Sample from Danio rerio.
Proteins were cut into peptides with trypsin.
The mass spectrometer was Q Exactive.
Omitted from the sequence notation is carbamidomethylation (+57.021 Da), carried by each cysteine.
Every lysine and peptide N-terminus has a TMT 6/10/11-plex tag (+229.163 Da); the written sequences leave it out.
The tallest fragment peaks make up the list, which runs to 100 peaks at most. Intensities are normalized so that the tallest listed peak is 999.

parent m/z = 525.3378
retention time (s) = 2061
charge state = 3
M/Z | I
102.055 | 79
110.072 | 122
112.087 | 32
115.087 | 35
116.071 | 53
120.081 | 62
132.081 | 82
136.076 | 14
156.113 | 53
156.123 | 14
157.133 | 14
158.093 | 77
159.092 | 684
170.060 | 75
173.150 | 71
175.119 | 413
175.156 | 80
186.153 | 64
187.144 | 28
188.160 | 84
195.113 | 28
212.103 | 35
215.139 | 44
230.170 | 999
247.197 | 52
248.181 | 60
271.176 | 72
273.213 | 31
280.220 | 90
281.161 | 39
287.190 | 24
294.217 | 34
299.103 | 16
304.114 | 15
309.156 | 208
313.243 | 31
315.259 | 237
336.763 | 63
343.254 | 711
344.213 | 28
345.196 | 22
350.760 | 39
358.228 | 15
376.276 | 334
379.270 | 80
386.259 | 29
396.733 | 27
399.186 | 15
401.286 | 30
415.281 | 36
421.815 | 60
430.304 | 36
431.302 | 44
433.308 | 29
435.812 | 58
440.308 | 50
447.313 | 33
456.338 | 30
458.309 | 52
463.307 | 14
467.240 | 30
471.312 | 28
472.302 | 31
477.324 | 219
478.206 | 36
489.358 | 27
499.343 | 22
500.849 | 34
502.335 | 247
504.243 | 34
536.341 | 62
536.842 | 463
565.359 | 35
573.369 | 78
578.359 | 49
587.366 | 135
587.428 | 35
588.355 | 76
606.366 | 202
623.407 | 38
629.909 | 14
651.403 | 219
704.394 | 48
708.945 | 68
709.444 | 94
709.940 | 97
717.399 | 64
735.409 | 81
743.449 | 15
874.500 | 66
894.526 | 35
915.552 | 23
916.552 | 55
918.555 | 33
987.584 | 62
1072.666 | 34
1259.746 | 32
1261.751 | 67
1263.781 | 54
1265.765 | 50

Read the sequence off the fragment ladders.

The neutral mass calculated from the precursor m/z 525.3378 and charge 3+ is 1572.992 Da.

y series (read from the C-terminus; start 19.018, water plus a proton):
y1 175.119: +156.101 = R
y3 401.286: +226.167 = a gap consistent with L/I + L/I
y4 502.335: +101.049 = T
y6 704.394: +202.059 = a gap that could be A + M, or D + S
y8 874.500: +170.106 = a gap that could be A + V, or G + L/I
y9 987.584: +113.084 = L/I
Intact peptide (MH+) less the final y ion: 586.41 = K(+229.16) with the terminal +229.16

Sequence with mass gaps: KL[gap 170.106][gap 202.059]T[gap 226.167]R. Read L as L or I.

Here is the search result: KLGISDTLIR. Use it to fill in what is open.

170.106 Da is GI, whose residues add up to 170.106.
202.059 Da is SD, whose residues add up to 202.059.
226.167 Da is LI, whose residues add up to 226.168.
The peptide's calculated mass is 1572.997 Da.

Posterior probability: 99%
Peaks accounted for: 112.09 imm(R-NH3), 158.09 y1-NH3, 175.12 y1, 230.17 whole tag, 271.18 y2-NH3, 294.22 b1 2+, 304.11 SDT internal, 350.76 b2 2+, 379.27 b3 2+, 401.29 y3, 435.81 b4 2+, 502.34 y4, 536.84 b6 2+, 578.36 b7-H2O 2+, 587.37 b7 2+, 587.43 b1, 704.39 y6, 874.50 y8, 987.58 y9